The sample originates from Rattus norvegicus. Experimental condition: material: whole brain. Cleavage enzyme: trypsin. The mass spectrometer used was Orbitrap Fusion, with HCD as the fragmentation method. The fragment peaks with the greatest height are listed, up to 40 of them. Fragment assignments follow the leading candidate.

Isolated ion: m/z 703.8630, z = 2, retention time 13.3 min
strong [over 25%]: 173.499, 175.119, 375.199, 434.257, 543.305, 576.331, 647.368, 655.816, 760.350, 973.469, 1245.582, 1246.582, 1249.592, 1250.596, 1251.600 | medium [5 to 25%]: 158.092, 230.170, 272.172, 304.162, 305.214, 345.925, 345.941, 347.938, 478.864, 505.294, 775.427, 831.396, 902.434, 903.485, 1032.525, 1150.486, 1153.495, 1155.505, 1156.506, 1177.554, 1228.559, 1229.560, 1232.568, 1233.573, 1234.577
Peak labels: y1-NH3 = 158.09, y1 = 175.12, y2 = 304.16, cleaved tag = 305.21, y3 = 375.20, b1 = 434.26, b2 = 505.29, b3 = 576.33, b4 = 647.37, b5 = 775.43, y7 = 831.40, y8 = 902.43, b6 = 903.49, y9 = 973.47, b7 = 1032.53
Assignment: [+304.2071]-EAAAQQEAER
ID confidence: 0.99
Precursor mass error: -0.5 ppm
Matched intensity: 31%
Bonds covered: 9 of 9
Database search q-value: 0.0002
Organism: Rattus norvegicus
Residues the ladder does not order: none